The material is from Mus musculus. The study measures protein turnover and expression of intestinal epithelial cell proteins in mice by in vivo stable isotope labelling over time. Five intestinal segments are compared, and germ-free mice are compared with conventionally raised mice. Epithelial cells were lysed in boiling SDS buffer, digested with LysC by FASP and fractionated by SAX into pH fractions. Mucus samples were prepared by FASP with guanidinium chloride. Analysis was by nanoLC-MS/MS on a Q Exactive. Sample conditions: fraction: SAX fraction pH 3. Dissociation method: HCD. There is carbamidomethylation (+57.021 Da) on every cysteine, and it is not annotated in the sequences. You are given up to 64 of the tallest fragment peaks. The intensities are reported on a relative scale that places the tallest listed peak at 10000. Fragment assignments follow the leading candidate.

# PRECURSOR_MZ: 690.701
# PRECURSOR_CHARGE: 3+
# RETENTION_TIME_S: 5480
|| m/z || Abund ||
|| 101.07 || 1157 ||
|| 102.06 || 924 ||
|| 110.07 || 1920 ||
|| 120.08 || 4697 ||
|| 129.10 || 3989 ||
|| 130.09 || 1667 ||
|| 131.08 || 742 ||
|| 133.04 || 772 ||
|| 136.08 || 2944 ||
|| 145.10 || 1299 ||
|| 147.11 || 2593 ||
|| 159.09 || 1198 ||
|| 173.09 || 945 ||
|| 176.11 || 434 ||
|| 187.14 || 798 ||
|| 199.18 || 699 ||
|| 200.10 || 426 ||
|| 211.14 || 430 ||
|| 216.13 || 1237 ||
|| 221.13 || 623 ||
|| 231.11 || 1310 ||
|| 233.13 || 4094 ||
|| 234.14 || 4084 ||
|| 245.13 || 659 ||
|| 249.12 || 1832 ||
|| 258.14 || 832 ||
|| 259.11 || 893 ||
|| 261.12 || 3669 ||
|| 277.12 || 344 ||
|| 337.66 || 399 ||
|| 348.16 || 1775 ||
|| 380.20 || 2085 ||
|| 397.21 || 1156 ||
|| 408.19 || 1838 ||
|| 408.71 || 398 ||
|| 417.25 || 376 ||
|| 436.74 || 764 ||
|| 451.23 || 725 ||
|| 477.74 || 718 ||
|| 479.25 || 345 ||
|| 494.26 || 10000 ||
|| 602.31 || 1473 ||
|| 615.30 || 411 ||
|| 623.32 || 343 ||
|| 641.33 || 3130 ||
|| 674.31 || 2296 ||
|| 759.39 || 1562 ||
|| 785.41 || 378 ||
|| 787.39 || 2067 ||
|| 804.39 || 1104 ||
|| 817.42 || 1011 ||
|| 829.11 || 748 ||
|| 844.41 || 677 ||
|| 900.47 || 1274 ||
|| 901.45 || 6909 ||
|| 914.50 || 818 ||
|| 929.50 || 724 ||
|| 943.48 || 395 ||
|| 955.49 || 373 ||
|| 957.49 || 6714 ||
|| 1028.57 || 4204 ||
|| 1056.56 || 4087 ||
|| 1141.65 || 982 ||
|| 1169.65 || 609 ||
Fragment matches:
imm. F	120.08
y1-18	129.10
y1-17	130.09
imm. C(cam)	133.04
imm. Y	136.08
a2	145.10
y1	147.11
b2	173.09
int. IP	211.14
y2-18	216.13
int. PY-28	233.13
y2	234.14
int. FP	245.13
int. PY	261.12
b6(2+)	337.66
int. PYS	348.16
y3	397.21
int. PYF	408.19
y7(2+)	451.23
b9(2+)	479.25
y4	494.26
y5-18	623.32
y5	641.33
b6	674.31
a7	759.39
b7	787.39
y6	804.39
b8	900.47
y7	901.45
a9	929.50
b9	957.49
a10	1028.57
b10	1056.56
a11	1141.65
b11	1169.65
Potential peptides:
#1 TACARNIIGVIPYFPYSK (0.99)
Molecular formula: C96H148N24O25S
Calculated mass: 2069.0768 Da
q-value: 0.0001
Source protein: Phosphoribosyl pyrophosphate synthase-associated protein 1 (Prpsap1, Q9D0M1)
Location: 86-103
Species: Mus musculus
Observed mass: 2069.081 Da
Order not shown by the fragments: T1-A2, C3-N6